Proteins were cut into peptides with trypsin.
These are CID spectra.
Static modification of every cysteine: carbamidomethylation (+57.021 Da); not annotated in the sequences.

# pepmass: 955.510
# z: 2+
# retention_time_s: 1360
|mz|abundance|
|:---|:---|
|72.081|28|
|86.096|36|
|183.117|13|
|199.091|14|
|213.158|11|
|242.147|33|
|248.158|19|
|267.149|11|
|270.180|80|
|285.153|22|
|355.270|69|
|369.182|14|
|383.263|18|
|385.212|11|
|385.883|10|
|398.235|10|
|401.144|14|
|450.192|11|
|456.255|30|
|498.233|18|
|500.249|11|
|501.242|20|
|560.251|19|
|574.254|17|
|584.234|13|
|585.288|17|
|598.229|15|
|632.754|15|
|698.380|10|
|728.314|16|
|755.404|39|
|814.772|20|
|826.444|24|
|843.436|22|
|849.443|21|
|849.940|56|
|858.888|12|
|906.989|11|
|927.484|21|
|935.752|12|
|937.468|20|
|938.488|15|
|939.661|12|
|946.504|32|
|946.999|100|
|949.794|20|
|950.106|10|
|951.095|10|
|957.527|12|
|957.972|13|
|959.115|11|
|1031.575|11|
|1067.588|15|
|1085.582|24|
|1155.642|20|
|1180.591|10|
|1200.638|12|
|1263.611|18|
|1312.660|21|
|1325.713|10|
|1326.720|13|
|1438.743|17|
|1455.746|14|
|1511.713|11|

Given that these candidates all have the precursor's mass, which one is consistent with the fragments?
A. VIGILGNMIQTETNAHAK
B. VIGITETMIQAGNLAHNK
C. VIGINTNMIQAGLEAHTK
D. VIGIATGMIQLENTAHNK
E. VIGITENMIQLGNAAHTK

Option C.

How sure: very strong, 99%
Annotation: 72.081 is Imm-V | 86.096 is Imm-L/I | 213.158 is b2 | 242.147 is int IQ | 248.158 is y2 | 270.180 is b3 | 285.153 is int GIN | 355.270 is a4 | 383.263 is b4 | 385.212 is y3 | 398.235 is int IGIN | 456.255 is y4 | 585.288 is y5 | 698.380 is y6 | 755.404 is y7 | 826.444 is y8 | 843.436 is b8 | 849.443 is y16++ | 937.468 is y9-NH3 | 946.504 is precursor-H2O++ | 946.999 is precursor-NH3++ | 1067.588 is y10 | 1312.660 is y12 | 1325.713 is b13 | 1326.720 is b13 13C